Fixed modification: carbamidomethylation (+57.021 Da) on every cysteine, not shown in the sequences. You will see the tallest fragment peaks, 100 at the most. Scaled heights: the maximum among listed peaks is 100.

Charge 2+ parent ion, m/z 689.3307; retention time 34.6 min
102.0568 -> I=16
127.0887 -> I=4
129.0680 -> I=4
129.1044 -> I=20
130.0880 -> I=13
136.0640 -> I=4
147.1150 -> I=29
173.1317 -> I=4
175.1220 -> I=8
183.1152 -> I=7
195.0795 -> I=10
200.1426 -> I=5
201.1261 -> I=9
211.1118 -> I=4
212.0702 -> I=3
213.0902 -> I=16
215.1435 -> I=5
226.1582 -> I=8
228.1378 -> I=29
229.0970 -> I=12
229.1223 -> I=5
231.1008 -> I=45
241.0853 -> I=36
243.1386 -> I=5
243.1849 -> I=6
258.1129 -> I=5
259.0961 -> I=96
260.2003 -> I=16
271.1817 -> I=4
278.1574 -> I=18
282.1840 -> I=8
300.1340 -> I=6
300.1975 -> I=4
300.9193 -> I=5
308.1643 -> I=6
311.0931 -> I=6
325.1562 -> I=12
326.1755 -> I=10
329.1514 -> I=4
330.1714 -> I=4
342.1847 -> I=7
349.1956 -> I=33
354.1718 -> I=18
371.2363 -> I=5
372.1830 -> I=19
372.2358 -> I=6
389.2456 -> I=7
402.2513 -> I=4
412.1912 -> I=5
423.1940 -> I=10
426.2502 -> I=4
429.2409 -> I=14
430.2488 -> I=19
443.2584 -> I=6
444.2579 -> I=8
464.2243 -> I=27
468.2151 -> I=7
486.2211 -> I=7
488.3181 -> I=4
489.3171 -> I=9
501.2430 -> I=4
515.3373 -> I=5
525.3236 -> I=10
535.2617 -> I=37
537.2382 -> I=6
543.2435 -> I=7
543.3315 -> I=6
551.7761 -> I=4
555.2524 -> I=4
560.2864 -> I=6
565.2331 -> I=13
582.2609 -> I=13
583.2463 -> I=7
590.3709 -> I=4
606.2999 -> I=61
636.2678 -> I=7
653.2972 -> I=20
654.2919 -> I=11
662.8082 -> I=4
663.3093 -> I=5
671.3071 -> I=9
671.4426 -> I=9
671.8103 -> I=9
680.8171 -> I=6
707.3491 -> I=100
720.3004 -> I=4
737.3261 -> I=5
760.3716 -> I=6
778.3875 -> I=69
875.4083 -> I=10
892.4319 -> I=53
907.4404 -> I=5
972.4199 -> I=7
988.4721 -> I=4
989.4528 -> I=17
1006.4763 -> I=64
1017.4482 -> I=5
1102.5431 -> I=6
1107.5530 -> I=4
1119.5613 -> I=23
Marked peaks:
m/z 147.1150: y1
m/z 278.1574: y2
m/z 349.1956: y3
m/z 464.2243: y4
m/z 535.2617: y5
m/z 606.2999: y6
m/z 707.3491: y7
m/z 778.3875: y8
m/z 892.4319: y9
m/z 1006.4763: y10
m/z 1119.5613: y11
m/z 560.2864: y11++
m/z 259.0961: b2
m/z 372.1830: b3
m/z 486.2211: b4
m/z 671.3071: b6
m/z 129.1044: y1-H2O
m/z 130.0880: y1-NH3
m/z 760.3716: y8-H2O
m/z 875.4083: y9-NH3
m/z 988.4721: y10-H2O
m/z 989.4528: y10-NH3
m/z 1102.5431: y11-NH3
m/z 551.7761: y11-NH3++
m/z 241.0853: b2-H2O
m/z 468.2151: b4-H2O
m/z 582.2609: b5-H2O
m/z 583.2463: b5-NH3
m/z 653.2972: b6-H2O
m/z 102.0568: a1
m/z 231.1008: a2
m/z 680.8171: precursor-NH3++
m/z 200.1426: int. LN-CO
m/z 215.1435: int. EL-CO
m/z 228.1378: int. LN
m/z 229.0970: int. NN
m/z 243.1386: int. EL
m/z 258.1129: int. AAD
m/z 300.1340: int. NNA
m/z 329.1514: int. AADA
m/z 342.1847: int. LNN
Candidate peptides:
  EELNNATAADAMK, probability 0.99
Molecular formula: C55H92N16O23S
Theoretical neutral mass: 1376.6242 Da
Precursor error: +16.4 ppm
Bonds covered: 11 of 12
Neutral mass: 1376.647 Da

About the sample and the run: Experimental condition: material: bacterial cells; medium: meat simulation medium; time: exponential growth phase. Digest: trypsin. Instrument: Q Exactive HF-X (fragmentation by HCD).